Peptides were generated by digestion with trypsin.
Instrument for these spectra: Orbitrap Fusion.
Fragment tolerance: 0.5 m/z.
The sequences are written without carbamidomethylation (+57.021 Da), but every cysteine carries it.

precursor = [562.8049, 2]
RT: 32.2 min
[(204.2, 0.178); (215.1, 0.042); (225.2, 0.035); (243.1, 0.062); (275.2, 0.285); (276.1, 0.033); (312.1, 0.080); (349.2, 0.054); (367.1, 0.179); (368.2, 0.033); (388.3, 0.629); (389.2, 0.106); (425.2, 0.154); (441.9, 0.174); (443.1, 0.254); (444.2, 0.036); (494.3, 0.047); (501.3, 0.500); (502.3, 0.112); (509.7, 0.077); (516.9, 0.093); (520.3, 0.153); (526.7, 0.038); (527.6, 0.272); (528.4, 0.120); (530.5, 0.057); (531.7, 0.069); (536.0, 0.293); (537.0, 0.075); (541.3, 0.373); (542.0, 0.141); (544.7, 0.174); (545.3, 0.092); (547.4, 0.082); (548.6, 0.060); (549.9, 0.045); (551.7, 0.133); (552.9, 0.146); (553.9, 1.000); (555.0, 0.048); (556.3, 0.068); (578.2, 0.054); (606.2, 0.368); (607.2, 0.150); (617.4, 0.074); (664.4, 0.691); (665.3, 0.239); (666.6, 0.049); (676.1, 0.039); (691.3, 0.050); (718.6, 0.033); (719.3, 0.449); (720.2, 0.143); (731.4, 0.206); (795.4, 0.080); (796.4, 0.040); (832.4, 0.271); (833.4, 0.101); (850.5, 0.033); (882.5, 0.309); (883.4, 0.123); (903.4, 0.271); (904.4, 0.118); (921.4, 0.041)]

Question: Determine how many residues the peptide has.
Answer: Peptide length = 10 residues.

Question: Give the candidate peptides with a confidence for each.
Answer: ELSMYILAGK, 99%

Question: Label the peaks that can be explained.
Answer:
- 553.9: prec-H2O^2
- 664.4: y6
- 388.3: y4
- 501.3: y5
- 719.3: b6-H2O
- 606.2: b5-H2O
- 882.5: y8
- 275.2: y3
- 903.4: b8-H2O
- 832.4: b7-H2O
- 443.1: b4-H2O
- 665.3: y6 13C
- 204.2: y2
- 441.9: y8^2
- 607.2: b5-H2O 13C
- 720.2: b6-H2O 13C
- 883.4: y8 13C
- 904.4: b8-H2O 13C
- 502.3: y5 13C
- 389.2: y4 13C
- 833.4: b7-H2O 13C
- 312.1: b3-H2O
- 795.4: y7
- 243.1: b2
- 215.1: a2
- 921.4: b8
- 796.4: y7 13C
- 225.2: b2-H2O
- 850.5: b7

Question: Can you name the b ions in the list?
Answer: b2, b7 and b8.